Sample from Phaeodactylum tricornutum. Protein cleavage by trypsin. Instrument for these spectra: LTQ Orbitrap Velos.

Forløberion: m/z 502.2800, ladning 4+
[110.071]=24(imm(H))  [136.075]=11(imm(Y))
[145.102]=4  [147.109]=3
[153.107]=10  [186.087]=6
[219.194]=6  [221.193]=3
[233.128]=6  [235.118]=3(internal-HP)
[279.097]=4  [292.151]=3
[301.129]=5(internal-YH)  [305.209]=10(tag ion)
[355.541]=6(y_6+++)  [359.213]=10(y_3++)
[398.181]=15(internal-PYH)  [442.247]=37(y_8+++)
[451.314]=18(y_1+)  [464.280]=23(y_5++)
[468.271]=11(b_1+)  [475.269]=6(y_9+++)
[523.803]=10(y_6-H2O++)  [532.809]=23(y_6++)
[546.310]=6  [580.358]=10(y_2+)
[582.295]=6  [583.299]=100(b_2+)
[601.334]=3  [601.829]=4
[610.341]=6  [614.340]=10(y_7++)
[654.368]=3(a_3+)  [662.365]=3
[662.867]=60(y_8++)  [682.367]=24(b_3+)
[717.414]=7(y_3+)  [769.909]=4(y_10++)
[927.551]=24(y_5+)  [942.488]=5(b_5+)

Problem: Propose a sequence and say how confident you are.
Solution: (itraq8)-YDVPYHPLHEK(itraq8) (99%)